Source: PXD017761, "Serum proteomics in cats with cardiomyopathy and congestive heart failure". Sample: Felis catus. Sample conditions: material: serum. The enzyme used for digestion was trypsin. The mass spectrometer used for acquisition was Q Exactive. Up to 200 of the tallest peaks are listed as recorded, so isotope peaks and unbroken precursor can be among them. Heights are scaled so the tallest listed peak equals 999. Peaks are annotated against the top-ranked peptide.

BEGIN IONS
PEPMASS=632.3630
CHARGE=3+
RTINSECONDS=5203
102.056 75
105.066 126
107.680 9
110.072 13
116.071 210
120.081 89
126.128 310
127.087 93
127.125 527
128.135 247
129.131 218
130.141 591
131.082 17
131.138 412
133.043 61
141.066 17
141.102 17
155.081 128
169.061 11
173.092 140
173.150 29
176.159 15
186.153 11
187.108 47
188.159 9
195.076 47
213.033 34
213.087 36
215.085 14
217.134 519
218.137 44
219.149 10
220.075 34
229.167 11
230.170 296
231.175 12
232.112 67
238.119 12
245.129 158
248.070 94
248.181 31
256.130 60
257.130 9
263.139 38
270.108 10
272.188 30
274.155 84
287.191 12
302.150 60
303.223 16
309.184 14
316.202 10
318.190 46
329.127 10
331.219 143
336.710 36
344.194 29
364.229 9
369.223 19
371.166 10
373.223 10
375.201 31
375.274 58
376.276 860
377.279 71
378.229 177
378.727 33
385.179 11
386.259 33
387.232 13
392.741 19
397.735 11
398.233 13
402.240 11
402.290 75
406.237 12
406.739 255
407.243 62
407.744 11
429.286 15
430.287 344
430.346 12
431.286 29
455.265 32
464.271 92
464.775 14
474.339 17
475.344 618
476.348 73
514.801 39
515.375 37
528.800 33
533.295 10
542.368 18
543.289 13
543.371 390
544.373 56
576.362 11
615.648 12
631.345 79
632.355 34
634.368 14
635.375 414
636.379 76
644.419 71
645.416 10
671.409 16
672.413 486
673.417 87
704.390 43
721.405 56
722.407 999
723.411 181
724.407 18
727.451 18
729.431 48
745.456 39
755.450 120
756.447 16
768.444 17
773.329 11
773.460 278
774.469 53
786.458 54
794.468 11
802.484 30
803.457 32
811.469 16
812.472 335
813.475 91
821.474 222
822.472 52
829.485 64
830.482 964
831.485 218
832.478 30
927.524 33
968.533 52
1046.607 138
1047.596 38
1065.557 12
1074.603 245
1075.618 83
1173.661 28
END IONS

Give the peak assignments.
- y1 +K(+229.16), 376.276
- y2 +V, 475.344
- y3 +C(+57.02), 635.375
- y3^2+, 318.190
- y4 +S, 722.407
- y5 +V, 821.474
- b1 +(+229.16)-T, 331.219
- b2 +V, 430.287
- b3 +L, 543.371
- b4 +E, 672.413
- b5 +T, 773.460
- b6 +G, 830.482
- b8 +PF, 1074.603
- y4-18, 704.390
- y5-18^2+, 402.240
- b5-18, 755.450
- b6-18, 812.472
- a1, 303.223
- a2, 402.290
- a3, 515.375
- a4, 644.419
- a6, 802.484
- a8, 1046.607
- internal GP-28, 127.087
- internal GP, 155.081
- internal VS, 187.108
- internal PF-28, 217.134
- internal SC(+57.02)-28, 220.075
- internal TGP-18, 238.119
- internal PF, 245.129
- internal SC(+57.02), 248.070
- internal TGP, 256.130
- internal GPF, 302.150
- imm(E), 102.056
- imm(F), 120.081
- imm(C(cam)), 133.043
- cleaved tag, 230.170
- tag reporter, 126.128
- tag reporter, 127.125
- tag reporter, 128.135
- tag reporter, 129.131
- tag reporter, 130.141
- tag reporter, 131.138
- internal PF-28 M+1, 218.137
- cleaved tag M+1, 231.175
- internal TGP M+1, 257.130
- y1 M+1, 377.279
- b2 M+1, 431.286
- y2 M+1, 476.348
- b3 M+1, 544.373
- y3 M+1, 636.379
- a4 M+1, 645.416
- b4 M+1, 673.417
- y4 M+1, 723.411
- y4 M+2, 724.407
- b5-18 M+1, 756.447
- b5 M+1, 774.469
- b6-18 M+1, 813.475
- y5 M+1, 822.472
- b6 M+1, 831.485

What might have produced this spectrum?
(+229.16)-TVLETGPFVSC(+57.02)VK(+229.16)
P(correct): 99%
Not ruled out: none close

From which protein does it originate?
Serotransferrin (TF, A0ABI7XZV6), residues 48 to 60.